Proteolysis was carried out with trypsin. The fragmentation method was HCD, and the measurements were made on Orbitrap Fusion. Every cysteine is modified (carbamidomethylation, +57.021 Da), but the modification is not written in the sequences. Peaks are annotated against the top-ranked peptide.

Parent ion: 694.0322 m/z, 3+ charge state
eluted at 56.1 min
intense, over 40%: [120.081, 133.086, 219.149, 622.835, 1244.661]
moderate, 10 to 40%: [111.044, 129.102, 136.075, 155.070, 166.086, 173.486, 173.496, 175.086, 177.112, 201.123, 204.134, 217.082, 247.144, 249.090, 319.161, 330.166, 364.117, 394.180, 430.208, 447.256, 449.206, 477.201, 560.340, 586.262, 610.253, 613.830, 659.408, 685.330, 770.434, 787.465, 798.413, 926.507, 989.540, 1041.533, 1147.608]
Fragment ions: 204.134 [y2 +GK]; 319.161 [y3 +D]; 447.256 [y4 +K]; 560.340 [y5 +L]; 659.408 [y6 +V]; 787.465 [y7 +Q]; 989.540 [y8 +W(ox)]; 1147.608 [y10 +GT]; 1244.661 [y11 +P]; 622.835 [y11++]; 247.144 [b2 +FV]; 394.180 [b3 +M(ox)]; 610.253 [b5 +TD]; 129.102 [y1-H2O]; 770.434 [y7-NH3]; 613.830 [y11-H2O++]; 219.149 [a2]; 217.082 [TD internal]; 249.090 [M(ox)T internal]; 330.166 [TDL internal]; 364.117 [M(ox)TD internal]; 430.208 [W(ox)QV internal]; 477.201 [M(ox)TDL internal]; 586.262 [PGTW(ox)Q internal]; 685.330 [PGTW(ox)QV internal]; 120.081 [Imm-F]
Candidates:
1. FVM(ox)TDLLPGTW(ox)QVLKDGK 0.90
Modified residues: oxidation on M3 and oxidation on W11 | Formula: C95H150N22O28S | Theoretical neutral mass: 2079.0711 Da | Error: +1.8 ppm | Explained intensity: 75% | Bonds covered: 12 of 17 | Residues the ladder does not order: F1-V2, T4-D5, G9-T10, G17-K18